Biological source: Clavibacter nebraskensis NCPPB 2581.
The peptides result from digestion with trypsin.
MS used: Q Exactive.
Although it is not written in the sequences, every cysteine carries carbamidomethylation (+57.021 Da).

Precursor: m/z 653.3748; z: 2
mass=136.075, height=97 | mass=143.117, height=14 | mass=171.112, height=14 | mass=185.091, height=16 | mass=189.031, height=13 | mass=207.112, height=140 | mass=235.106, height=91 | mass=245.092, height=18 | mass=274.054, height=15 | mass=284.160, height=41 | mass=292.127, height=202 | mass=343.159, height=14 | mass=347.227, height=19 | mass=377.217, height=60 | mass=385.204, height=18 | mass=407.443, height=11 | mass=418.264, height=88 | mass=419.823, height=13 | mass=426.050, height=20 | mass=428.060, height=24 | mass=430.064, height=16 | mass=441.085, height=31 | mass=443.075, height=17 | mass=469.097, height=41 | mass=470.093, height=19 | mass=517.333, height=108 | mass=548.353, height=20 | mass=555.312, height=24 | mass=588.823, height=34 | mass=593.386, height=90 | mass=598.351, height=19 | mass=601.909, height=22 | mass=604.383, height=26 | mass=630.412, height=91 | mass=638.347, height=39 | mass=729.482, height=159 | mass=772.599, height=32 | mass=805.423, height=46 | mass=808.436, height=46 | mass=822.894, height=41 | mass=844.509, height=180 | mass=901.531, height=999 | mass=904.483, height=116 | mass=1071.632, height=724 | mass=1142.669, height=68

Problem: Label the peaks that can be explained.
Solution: 347.23 = y3 +TVK; 418.26 = y4 +A; 517.33 = y5 +V; 630.41 = y6 +I; 729.48 = y7 +V; 844.51 = y8 +D; 901.53 = y9 +G; 1071.63 = y11 +GL; 1142.67 = y12 +A; 235.11 = b2 +YA; 292.13 = b3 +G; 207.11 = a2; 143.12 = GL-CO internal; 171.11 = GL internal; 343.16 = GLGD internal; 385.20 = LGDV internal; 136.08 = Imm-Y

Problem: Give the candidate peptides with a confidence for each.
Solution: {"YAGLGDVIVATVK": "very high"}

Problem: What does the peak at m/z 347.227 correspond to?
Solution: The peak at m/z 347.227 comes from y3, that is, the last 3 residues (TVK), charge 1+.

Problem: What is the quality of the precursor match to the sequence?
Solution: +0.8 ppm, based on a calculated m/z of 653.3743.

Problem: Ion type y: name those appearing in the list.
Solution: y3, y4, y5, y6, y7, y8, y9, y11 and y12.